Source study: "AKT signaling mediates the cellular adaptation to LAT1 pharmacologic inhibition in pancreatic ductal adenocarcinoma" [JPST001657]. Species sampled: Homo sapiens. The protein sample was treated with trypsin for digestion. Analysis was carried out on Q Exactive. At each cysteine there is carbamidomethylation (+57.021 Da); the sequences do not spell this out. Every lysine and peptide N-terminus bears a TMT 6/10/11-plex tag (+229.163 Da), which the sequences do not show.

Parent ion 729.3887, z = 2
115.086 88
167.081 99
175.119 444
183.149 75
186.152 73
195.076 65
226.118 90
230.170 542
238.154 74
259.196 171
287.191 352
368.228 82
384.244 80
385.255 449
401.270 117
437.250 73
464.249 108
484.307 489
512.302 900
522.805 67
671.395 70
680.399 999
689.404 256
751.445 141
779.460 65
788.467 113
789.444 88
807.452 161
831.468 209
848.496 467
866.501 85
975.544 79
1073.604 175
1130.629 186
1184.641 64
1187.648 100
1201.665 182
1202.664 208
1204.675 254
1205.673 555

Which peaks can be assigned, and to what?
y1 +R at 175.119, y3 +PI at 385.255, b1 +G at 287.191, b2 +P at 384.244, b3 +Q at 512.302, b6 +PPT at 807.452, y3-NH3 at 368.228, y7-H3PO4 at 751.445, y8-H3PO4 at 848.496, y10-H3PO4 at 1073.604, b6-H2O at 789.444, b8-H3PO4 at 975.544, a1 at 259.196, a3 at 484.307, a6 at 779.460, prec-H3PO4++ at 680.399, int(PQ) at 226.118, intact tag at 230.170

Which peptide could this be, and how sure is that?
GPQPPTVS[Phospho]PIR
Estimated probability: 0.98

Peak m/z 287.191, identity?
The ion observed at m/z 287.191 is b1. It represents the first residue (G), charge 1+.